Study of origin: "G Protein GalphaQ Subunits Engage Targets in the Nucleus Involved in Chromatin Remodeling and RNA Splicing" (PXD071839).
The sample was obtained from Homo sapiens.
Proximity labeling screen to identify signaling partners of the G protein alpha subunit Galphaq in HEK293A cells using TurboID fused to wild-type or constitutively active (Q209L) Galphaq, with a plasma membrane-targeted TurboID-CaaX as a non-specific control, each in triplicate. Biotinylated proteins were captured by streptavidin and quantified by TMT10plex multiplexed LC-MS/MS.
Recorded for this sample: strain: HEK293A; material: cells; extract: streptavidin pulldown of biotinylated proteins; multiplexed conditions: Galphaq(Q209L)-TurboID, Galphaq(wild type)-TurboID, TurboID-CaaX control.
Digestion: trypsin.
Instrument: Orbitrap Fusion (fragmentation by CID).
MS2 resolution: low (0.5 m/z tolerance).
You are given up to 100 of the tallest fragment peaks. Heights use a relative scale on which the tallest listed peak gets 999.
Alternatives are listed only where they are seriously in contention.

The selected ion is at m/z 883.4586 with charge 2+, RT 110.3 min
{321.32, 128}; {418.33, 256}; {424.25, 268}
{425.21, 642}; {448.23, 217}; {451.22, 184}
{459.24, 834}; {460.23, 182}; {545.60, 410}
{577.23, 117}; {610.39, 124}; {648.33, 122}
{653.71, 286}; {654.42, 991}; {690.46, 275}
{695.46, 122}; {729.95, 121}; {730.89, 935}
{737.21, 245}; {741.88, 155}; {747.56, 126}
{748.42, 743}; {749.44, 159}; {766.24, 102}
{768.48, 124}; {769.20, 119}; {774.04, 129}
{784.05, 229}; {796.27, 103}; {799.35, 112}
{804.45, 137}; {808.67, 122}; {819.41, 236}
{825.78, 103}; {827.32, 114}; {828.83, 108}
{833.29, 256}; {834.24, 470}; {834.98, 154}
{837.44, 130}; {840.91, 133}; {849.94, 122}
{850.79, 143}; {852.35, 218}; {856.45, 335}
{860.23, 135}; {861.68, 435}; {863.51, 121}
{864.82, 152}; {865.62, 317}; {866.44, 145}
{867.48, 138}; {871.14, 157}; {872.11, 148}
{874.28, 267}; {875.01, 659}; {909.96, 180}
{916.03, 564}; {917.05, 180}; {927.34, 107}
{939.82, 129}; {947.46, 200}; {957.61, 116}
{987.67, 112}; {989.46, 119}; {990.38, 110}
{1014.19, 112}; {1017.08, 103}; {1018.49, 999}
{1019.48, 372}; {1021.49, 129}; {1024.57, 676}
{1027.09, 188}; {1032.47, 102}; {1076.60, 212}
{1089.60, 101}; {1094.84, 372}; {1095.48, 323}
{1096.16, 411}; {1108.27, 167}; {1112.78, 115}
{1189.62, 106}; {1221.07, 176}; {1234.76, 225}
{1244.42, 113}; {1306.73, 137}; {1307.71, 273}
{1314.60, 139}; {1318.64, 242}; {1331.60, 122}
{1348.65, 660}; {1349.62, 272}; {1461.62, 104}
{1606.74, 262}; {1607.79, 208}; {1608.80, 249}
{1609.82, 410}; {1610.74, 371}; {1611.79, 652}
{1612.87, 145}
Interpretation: (+304.21)-INTDAQELELC(+57.02)R
ID confidence: 0.99
Monoisotopic mass: 1764.9001 Da
Matched intensity: 22%
Cleavages seen: 6 of 11
From protein: Isoform 2 of Protein furry homolog-like (FRYL, O94915-2)
Residues: 212-223
Species: Homo sapiens
Measured neutral mass: 1764.903 Da
Order not fixed by the main ion series: T3-D4, A5-E7, L10-R12
Matched peaks:
448.23	y3
577.23	y4
690.46	y5
1018.49	y8
1234.76	y10
1348.65	y11
418.33	b1
748.42	b4
1076.60	b7
1189.62	b8
1318.64	b9
1331.60	y11-NH3
819.41	y6 or b5
947.46	y7 or b6
749.44	b4 isotope
1019.48	y8 isotope
1349.62	y11 isotope